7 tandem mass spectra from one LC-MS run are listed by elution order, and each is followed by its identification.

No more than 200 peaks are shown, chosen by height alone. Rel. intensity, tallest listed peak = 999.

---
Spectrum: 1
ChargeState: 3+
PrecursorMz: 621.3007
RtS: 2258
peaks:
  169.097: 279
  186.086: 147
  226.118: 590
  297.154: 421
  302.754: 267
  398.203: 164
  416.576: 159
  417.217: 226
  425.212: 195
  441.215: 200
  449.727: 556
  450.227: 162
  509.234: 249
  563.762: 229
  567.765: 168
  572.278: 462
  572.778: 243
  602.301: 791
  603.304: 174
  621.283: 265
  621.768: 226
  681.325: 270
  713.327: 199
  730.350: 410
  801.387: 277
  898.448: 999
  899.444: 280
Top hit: [Gln->pyro-Glu]-QTAPQAQGQAPAQGQGQGR
Confidence in the match: high
Other contenders: -
Protein match: GrpE protein homolog (CHLRE_14g632000v5, A0A2K3CYR7)
Fragment assignments: 169.10 = int(AP), 186.09 = int(QG), 226.12 = int(PQ), 297.15 = int(APQ), 398.20 = int(TAPQ), 417.22 = y4+, 425.21 = int(PQAQ), 441.22 = y9-NH3++, 449.73 = y9++, 450.23 = y9++ iso1, 509.23 = b5+, 602.30 = y6+, 603.30 = y6+ iso1, 713.33 = y7-NH3+, 730.35 = y7+, 801.39 = y8+, 898.45 = y9+, 899.44 = y9+ iso1

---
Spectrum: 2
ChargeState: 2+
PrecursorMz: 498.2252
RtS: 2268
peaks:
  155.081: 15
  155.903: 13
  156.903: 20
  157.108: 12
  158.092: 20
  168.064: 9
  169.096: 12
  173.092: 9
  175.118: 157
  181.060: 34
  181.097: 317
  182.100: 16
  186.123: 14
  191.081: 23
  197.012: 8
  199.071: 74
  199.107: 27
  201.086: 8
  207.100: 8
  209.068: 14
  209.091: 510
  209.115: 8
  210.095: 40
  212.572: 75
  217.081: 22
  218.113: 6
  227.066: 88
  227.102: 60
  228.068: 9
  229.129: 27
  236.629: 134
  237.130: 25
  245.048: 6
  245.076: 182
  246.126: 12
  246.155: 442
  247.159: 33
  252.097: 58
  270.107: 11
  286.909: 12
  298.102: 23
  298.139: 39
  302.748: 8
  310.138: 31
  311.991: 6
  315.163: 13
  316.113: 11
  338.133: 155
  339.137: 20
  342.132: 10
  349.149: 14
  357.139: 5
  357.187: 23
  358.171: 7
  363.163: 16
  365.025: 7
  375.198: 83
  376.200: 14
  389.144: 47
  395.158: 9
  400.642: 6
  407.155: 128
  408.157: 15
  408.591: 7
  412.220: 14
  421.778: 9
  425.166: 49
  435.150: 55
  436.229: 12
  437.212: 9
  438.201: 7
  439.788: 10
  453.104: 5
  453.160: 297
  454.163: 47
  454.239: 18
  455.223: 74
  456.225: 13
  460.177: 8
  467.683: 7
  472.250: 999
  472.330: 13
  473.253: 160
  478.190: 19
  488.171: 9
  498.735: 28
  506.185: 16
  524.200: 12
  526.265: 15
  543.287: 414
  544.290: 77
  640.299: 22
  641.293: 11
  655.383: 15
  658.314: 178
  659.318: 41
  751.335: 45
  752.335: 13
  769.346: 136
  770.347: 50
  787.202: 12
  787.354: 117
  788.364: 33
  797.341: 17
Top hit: [Gln->pyro-Glu]-QPEDAPEAR
Confidence in the match: very high
Other contenders: -
Protein match: DNA replication licensing factor MCM6 (CHLRE_03g178650v5, A0A2K3DXM2)
Fragment assignments: 157.11 = y1-H2O+, 158.09 = y1-NH3+, 169.10 = int(AP), 173.09 = int(EA-CO), 175.12 = y1+, 181.10 = a2+, 182.10 = a2+ iso1, 191.08 = b2-H2O+, 199.11 = int(PE-CO), 201.09 = int(EA), 209.09 = b2+, 210.10 = b2+ iso1, 217.08 = int(ED-CO), 227.07 = int(ED-H2O), 227.10 = int(PE), 228.07 = int(ED-H2O) iso1, 229.13 = y2-NH3+, 236.63 = y4++, 237.13 = y4++ iso1, 245.08 = int(ED), 246.16 = y2+, 247.16 = y2+ iso1, 298.10 = int(EDA-H2O), 298.14 = int(APE), 310.14 = a3+, 316.11 = int(EDA), 338.13 = b3+, 339.14 = b3+ iso1, 357.19 = y3-H2O+, 358.17 = y3-NH3+, 375.20 = y3+, 376.20 = y3+ iso1, 425.17 = a4+, 435.15 = b4-H2O+, 453.16 = b4+, 454.16 = b4+ iso1, 454.24 = y4-H2O+, 455.22 = y4-NH3+, 456.23 = y4-NH3+ iso1, 472.25 = y4+, 473.25 = y4+ iso1, 506.19 = b5-H2O+, 524.20 = b5+, 526.27 = y5-NH3+, 543.29 = y5+, 544.29 = y5+ iso1, 640.30 = y6-H2O+, 641.29 = y6-NH3+, 658.31 = y6+, 659.32 = y6+ iso1, 769.35 = y7-H2O+, 770.35 = y7-H2O+ iso1, 787.35 = y7+, 788.36 = y7+ iso1

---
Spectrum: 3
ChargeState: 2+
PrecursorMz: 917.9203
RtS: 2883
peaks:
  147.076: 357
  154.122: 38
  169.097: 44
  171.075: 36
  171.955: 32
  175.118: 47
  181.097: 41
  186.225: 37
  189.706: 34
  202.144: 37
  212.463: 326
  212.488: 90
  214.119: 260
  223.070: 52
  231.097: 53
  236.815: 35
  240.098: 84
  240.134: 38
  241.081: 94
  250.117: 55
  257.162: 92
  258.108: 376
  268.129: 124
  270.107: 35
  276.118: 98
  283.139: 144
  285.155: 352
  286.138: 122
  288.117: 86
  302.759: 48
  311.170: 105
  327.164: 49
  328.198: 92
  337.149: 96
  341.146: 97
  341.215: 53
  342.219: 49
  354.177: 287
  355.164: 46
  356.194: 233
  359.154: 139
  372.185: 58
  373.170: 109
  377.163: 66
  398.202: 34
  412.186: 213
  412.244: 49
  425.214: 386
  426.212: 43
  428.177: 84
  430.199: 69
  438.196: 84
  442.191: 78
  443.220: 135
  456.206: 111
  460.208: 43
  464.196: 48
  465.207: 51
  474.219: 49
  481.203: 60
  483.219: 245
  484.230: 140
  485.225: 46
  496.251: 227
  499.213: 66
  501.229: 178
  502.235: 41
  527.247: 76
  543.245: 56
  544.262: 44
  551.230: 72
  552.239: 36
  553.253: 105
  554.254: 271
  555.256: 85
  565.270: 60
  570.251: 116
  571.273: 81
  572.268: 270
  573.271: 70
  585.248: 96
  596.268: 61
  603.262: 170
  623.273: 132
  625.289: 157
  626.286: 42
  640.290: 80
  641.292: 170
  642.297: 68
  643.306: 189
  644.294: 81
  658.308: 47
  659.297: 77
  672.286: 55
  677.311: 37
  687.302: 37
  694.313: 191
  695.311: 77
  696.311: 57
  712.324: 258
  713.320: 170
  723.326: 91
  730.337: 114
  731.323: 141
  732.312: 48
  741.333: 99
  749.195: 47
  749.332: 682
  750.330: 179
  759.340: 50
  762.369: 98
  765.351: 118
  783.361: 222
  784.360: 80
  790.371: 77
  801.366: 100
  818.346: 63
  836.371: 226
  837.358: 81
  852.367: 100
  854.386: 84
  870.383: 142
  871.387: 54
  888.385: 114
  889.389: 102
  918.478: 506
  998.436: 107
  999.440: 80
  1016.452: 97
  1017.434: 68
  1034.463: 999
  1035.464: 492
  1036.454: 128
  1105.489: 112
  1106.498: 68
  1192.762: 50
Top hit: AAAAASEASAPTSPTSSTEQ
Confidence in the match: very high
Other contenders: -
Protein match: Uncharacterized protein (CHLRE_03g167400v5, A0A2K3DWT8)
Fragment assignments: 147.08 = y1+, 169.10 = int(AP), 214.12 = b3+, 231.10 = int(TE), 257.16 = a4+, 258.11 = y2-H2O+, 268.13 = int(PTS-H2O), 270.11 = int(ASE-H2O), 276.12 = y2+, 285.16 = b4+, 286.14 = int(PTS), 288.12 = int(ASE), 327.16 = int(ASAP), 328.20 = a5+, 356.19 = b5+, 359.15 = y3-H2O+, 373.17 = int(SPTS), 377.16 = y3+, 425.21 = b6-H2O+, 443.22 = b6+, 464.20 = y4+, 474.22 = int(PTSST), 551.23 = y5+, 554.25 = b7-H2O+, 555.26 = b7-H2O+ iso1, 571.27 = int(PTSPTS), 572.27 = b7+, 573.27 = b7+ iso1, 603.26 = int(PTSSTE), 625.29 = b8-H2O+, 626.29 = b8-H2O+ iso1, 643.31 = b8+, 712.32 = b9-H2O+, 730.34 = b9+, 731.32 = y7-H2O+, 732.31 = y7-NH3+, 749.33 = y7+, 750.33 = y7+ iso1, 783.36 = b10-H2O+, 784.36 = b10-H2O+ iso1, 801.37 = b10+, 818.35 = y8-H2O+, 836.37 = y8+, 1016.45 = y10-H2O+, 1017.43 = y10-NH3+, 1034.46 = y10+, 1035.46 = y10+ iso1, 1105.49 = y11+, 1106.50 = y11+ iso1

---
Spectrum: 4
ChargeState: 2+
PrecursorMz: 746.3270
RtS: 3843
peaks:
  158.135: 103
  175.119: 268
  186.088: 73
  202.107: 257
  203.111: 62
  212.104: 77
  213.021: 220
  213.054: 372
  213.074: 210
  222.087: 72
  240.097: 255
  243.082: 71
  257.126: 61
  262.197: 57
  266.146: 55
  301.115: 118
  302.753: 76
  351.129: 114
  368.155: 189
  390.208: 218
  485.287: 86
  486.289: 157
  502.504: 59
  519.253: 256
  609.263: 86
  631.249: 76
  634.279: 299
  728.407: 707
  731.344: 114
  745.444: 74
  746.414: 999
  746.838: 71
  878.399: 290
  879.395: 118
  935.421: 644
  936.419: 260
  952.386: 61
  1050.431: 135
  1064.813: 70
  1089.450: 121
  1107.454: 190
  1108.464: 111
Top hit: QQQGDGPFDEGSAR
Confidence in the match: very high
Other contenders: -
Protein match: Uncharacterized protein (CHLRE_24g755747v5, A0A2K3CN41)
Fragment assignments: 175.12 = y1+, 186.09 = int(QG), 240.10 = b2-NH3+, 257.13 = b2+, 301.12 = int(QGD), 368.16 = b3-NH3+, 390.21 = y4+, 519.25 = y5+, 609.26 = y12-H2O++, 634.28 = y6+, 878.40 = y8+, 879.40 = y8+ iso1, 935.42 = y9+, 936.42 = y9+ iso1, 1089.45 = y11-H2O+, 1107.45 = y11+, 1108.46 = y11+ iso1

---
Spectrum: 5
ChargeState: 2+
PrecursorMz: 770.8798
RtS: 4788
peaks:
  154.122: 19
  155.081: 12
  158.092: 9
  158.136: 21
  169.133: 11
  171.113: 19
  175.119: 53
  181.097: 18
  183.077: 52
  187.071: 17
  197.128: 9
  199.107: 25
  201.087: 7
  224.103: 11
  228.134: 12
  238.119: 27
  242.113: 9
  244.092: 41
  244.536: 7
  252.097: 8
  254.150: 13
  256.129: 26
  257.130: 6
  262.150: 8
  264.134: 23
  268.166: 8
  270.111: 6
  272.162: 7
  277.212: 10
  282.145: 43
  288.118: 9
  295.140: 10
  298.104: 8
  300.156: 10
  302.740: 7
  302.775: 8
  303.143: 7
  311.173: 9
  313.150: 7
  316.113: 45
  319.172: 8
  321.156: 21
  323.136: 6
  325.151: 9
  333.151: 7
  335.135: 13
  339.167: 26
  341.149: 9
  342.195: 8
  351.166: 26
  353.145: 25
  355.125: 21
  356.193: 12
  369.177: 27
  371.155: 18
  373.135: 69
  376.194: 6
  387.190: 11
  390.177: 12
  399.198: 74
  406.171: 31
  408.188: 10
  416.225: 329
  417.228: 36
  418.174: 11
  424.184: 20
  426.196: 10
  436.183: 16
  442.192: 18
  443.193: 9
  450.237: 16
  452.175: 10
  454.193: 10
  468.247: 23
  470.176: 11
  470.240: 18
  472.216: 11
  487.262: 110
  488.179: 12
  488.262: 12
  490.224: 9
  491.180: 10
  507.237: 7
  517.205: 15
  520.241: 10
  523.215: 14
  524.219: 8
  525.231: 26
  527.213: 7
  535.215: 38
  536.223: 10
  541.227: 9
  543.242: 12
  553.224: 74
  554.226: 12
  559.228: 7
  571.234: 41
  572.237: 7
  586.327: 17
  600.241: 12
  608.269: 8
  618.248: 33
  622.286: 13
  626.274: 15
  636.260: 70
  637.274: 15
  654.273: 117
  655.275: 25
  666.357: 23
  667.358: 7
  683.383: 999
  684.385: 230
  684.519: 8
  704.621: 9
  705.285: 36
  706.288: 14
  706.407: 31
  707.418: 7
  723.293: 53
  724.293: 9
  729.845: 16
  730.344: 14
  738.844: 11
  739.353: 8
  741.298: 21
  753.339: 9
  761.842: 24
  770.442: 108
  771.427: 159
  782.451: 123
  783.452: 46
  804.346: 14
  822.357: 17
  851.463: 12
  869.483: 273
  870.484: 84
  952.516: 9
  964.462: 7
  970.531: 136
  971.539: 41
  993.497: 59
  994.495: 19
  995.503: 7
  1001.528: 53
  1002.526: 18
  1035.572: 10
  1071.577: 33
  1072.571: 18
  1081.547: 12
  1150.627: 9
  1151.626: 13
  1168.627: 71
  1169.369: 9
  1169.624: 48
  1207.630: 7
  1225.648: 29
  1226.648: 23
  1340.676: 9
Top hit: [Acetyl]-SADGPTTSVPVAPGSR
Confidence in the match: very high
Other contenders: -
Protein match: Nuclear pore complex protein Nup85 (CHLRE_08g383650v5, A0A2K3DI91)
Fragment assignments: 155.08 = int(GP), 158.09 = y1-NH3+, 169.13 = int(VP-CO), 171.11 = int(VA), 175.12 = y1+, 181.10 = int(PT-H2O), 183.08 = b2-H2O+, 187.07 = int(AD), 197.13 = int(VP), 199.11 = int(PT), 201.09 = b2+, 224.10 = int(PGS-H2O), 238.12 = int(GPT-H2O), 242.11 = int(PGS), 244.09 = int(ADG), 256.13 = int(GPT), 257.13 = int(GPT) iso1, 262.15 = y2+, 268.17 = int(PVA), 282.15 = int(PTT-H2O), 288.12 = a3+, 298.10 = b3-H2O+, 300.16 = int(PTT), 313.15 = int(APGS), 316.11 = b3+, 319.17 = y3+, 355.13 = b4-H2O+, 371.16 = int(DGPT), 373.14 = b4+, 387.19 = int(PTTS), 399.20 = y4-NH3+, 416.23 = y4+, 417.23 = y4+ iso1, 452.18 = b5-H2O+, 470.24 = y5-NH3+, 487.26 = y5+, 488.26 = y5+ iso1, 543.24 = a6+, 553.22 = b6-H2O+, 554.23 = b6-H2O+ iso1, 571.23 = b6+, 572.24 = b6+ iso1, 586.33 = y6+, 654.27 = b7-H2O+, 655.28 = b7-H2O+ iso1, 666.36 = y7-NH3+, 667.36 = y7-NH3+ iso1, 683.38 = y7+, 684.39 = y7+ iso1, 741.30 = b8-H2O+, 782.45 = y8+, 783.45 = y8+ iso1, 869.48 = y9+, 870.48 = y9+ iso1, 952.52 = y10-H2O+, 970.53 = y10+, 971.54 = y10+ iso1, 1071.58 = y11+, 1072.57 = y11+ iso1, 1150.63 = y12-H2O+, 1168.63 = y12+, 1169.62 = y12+ iso1, 1225.65 = y13+, 1226.65 = y13+ iso1, 1340.68 = y14+

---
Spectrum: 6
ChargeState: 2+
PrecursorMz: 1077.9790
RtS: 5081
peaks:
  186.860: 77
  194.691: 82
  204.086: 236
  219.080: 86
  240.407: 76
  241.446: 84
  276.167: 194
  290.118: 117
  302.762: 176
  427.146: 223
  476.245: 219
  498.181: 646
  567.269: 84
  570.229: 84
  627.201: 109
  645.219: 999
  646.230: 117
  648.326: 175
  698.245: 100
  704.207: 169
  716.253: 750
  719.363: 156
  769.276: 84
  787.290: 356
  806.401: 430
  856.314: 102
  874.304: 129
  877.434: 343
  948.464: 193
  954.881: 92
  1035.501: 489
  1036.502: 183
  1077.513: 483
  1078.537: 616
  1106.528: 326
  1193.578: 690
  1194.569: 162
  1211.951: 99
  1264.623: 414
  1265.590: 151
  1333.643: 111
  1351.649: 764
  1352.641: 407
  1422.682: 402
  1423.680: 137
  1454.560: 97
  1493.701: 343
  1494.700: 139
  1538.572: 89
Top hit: QEADAM[Oxidation]AASASASAASATAAETR
Confidence in the match: very high
Other contenders: -
Protein match: Uncharacterized protein (CHLRE_07g336750v5, A0A2K3DKA0)
Fragment assignments: 219.08 = int(AM[Oxidation]), 276.17 = y2+, 290.12 = int(AM[Oxidation]A), 427.15 = b4-NH3+, 476.25 = y4+, 498.18 = b5-NH3+, 645.22 = b6-NH3+, 648.33 = y6+, 716.25 = b7-NH3+, 719.36 = y7+, 787.29 = b8-NH3+, 806.40 = y8+, 874.30 = b9-NH3+, 877.43 = y9+, 948.46 = y10+, 1035.50 = y11+, 1036.50 = y11+ iso1, 1106.53 = y12+, 1193.58 = y13+, 1264.62 = y14+, 1333.64 = y15-H2O+, 1351.65 = y15+, 1422.68 = y16+, 1423.68 = y16+ iso1, 1493.70 = y17+, 1494.70 = y17+ iso1

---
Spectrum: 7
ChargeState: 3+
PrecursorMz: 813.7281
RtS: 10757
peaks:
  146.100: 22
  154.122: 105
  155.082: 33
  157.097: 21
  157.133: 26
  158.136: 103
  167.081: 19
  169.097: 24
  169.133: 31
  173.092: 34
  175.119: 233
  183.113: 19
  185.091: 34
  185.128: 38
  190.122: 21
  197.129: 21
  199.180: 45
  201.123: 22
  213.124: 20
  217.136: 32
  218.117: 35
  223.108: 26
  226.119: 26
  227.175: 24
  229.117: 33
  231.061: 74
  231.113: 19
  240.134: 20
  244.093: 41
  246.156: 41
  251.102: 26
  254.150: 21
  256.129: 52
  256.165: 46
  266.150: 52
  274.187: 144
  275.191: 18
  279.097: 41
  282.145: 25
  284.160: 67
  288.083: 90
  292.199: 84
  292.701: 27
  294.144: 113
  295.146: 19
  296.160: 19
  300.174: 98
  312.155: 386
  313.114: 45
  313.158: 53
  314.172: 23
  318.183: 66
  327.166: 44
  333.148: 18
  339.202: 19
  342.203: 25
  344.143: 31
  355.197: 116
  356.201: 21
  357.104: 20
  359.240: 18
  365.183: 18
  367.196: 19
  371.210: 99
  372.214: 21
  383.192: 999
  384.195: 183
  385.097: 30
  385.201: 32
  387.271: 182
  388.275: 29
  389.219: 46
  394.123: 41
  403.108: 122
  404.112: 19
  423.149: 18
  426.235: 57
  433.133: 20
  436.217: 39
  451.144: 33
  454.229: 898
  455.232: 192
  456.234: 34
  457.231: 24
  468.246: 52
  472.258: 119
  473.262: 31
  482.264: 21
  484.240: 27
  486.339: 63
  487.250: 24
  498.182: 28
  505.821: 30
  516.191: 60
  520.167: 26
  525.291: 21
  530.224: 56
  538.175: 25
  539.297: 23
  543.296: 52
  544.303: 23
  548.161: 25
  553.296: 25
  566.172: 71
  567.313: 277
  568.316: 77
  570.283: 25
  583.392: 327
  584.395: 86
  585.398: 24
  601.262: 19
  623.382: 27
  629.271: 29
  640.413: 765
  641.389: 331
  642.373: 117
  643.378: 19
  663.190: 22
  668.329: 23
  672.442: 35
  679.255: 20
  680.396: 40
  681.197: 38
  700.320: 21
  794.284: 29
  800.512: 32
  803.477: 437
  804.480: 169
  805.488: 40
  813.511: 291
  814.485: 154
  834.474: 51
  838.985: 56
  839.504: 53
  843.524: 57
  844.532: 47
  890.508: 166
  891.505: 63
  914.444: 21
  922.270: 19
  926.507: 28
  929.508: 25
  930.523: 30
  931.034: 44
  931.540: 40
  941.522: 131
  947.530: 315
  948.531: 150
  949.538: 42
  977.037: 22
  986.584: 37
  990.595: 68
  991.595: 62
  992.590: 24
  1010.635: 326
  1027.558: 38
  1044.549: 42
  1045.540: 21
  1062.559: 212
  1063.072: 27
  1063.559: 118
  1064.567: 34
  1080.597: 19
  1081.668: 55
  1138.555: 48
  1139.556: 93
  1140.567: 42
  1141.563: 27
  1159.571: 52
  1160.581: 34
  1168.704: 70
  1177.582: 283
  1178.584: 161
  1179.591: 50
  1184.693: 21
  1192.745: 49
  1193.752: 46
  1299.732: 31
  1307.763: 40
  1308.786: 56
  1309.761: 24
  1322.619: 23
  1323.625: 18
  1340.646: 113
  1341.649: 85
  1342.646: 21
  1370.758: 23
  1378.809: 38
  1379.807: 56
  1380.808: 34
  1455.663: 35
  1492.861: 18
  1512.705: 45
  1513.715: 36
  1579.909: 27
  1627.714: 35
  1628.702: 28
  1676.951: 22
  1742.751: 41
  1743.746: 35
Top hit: QSIAALLDDGDYDDGSYGPVLVR
Confidence in the match: very high
Other contenders: -
Protein match: Cytochrome c peroxidase, mitochondrial (CHLRE_09g401886v5, A0A2K3DF40)
Fragment assignments: 155.08 = int(GP), 157.13 = int(IA-CO), 169.13 = int(PV-CO), 175.12 = y1+, 183.11 = int(SI-H2O), 185.13 = int(IA), 197.13 = int(PV), 199.18 = int(LL-CO), 201.12 = int(SI), 223.11 = int(SY-CO), 227.18 = int(LL), 229.12 = int(LD), 231.06 = int(DD), 251.10 = int(SY), 254.15 = int(GPV), 256.17 = int(IAA), 274.19 = y2+, 275.19 = y2+ iso1, 279.10 = int(DY), 288.08 = int(DDG), 292.20 = y5++, 292.70 = y5++ iso1, 312.16 = b3-NH3+, 313.16 = b3-NH3+ iso1, 342.20 = int(LLD), 344.14 = int(LDD), 383.19 = b4-NH3+, 384.20 = b4-NH3+ iso1, 385.20 = b4-NH3+ iso2, 387.27 = y3+, 388.28 = y3+ iso1, 394.12 = int(DYD), 403.11 = int(DDGD), 404.11 = int(DDGD) iso1, 423.15 = int(DGSY), 451.14 = int(DGDY), 454.23 = b5-NH3+, 455.23 = b5-NH3+ iso1, 456.23 = b5-NH3+ iso2, 457.23 = int(LLDD), 486.34 = y4+, 567.31 = b6-NH3+, 568.32 = b6-NH3+ iso1, 583.39 = y5+, 584.40 = y5+ iso1, 585.40 = y5+ iso2, 623.38 = y6-NH3+, 640.41 = y6+, 680.40 = b7-NH3+, 803.48 = y7+, 804.48 = y7+ iso1, 805.49 = y7+ iso2, 890.51 = y8+, 891.51 = y8+ iso1, 947.53 = y9+, 948.53 = y9+ iso1, 949.54 = y9+ iso2, 1044.55 = y10-H2O+, 1062.56 = y10+, 1063.56 = y10+ iso1, 1064.57 = y10+ iso2, 1159.57 = y11-H2O+, 1160.58 = y11-H2O+ iso1, 1177.58 = y11+, 1178.58 = y11+ iso1, 1179.59 = y11+ iso2, 1340.65 = y12+, 1341.65 = y12+ iso1, 1342.65 = y12+ iso2, 1455.66 = y13+, 1512.71 = y14+, 1513.72 = y14+ iso1, 1627.71 = y15+, 1742.75 = y16+, 1743.75 = y16+ iso1

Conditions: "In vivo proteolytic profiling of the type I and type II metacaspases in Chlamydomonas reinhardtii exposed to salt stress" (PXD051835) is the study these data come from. Species of origin: Chlamydomonas reinhardtii. The study maps in vivo protease substrates of the two metacaspases (type I and type II) of the green alga Chlamydomonas reinhardtii under standard conditions and salt stress. Wild type and each metacaspase mutant were differentially labelled at protein N-termini, mixed 1:1, and N-terminal peptides enriched, giving four mixed samples (two mutants by two conditions). Cell lysis, protein N-termini and lysines butyrylated with light (wild type) or heavy 13C4 (mutant) NHS-butyrate, 1:1 mixing, ArgC-like trypsin digestion, SCX N-terminal peptide enrichment, methionine oxidation; nanoLC C18, Q Exactive HF DDA top-8. Experimental condition: material: cells; extract: N-terminal peptides enriched by strong cation exchange; mix: wild type (light label) and metacaspase mutant (heavy label). Proteins were proteolysed with trypsin. Fragmentation: HCD; instrument: Q Exactive HF.